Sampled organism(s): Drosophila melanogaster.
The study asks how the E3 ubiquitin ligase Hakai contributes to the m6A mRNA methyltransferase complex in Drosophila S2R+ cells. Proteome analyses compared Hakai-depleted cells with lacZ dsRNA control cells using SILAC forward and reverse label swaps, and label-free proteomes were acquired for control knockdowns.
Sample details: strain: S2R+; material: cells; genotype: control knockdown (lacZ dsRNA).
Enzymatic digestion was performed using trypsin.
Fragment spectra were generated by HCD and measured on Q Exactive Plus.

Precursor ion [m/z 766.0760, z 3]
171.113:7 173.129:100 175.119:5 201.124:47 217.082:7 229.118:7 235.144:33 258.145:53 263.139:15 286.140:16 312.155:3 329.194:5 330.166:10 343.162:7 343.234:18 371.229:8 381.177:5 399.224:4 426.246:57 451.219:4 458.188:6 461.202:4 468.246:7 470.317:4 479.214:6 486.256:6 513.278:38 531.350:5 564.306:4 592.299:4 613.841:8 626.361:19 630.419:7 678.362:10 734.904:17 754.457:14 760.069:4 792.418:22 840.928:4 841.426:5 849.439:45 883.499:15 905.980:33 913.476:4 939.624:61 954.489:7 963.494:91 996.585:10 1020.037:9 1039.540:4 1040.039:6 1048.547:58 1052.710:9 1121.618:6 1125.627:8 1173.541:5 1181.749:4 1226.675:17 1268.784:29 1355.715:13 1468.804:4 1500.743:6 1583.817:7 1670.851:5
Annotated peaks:
y1 +R: 175.119
y3 +PG: 329.194
y4 +P: 426.246
y5 +S: 513.278
y6 +L: 626.361
y7 +K: 754.457
y8 +E: 883.499
y9 +I: 996.585
y10 +E: 1125.627
y11 +T: 1226.675
y11++: 613.841
y12 +E: 1355.715
y12++: 678.362
y13 +L: 1468.804
y13++: 734.904
y14 +D: 1583.817
y14++: 792.418
y15++ +N: 849.439
y16++ +L: 905.980
y17++ +D: 963.494
y18++ +I: 1020.037
y19++ +G: 1048.547
b2 +SL: 201.124
b3 +G: 258.145
b4 +I: 371.229
b5 +D: 486.256
b15: 1670.851
y15-NH3++: 840.928
y17-H2O++: 954.489
y19-H2O++: 1039.540
y19-NH3++: 1040.039
b5-H2O: 468.246
a2: 173.129
a4: 343.234
p-H2O+++: 760.069
int. LG: 171.113
int. ID: 229.118
int. GID: 286.140
int. DLN: 343.162
int. LGID: 399.224
int. DLND: 458.188
y15-NH3++ M+1: 841.426
Proposed peptides: {"SLGIDLNDLETEIEKLSPPGR": "confident, 99%"}
Calculated mass: 2295.1958 Da; Error: +4.5 ppm; Explained intensity: 78%; Bond coverage: 18 of 20; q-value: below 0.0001; Source protein: Short stop, isoform H (shot, A1Z9J3); Location: 6343-6363; Neutral mass: 2295.206 Da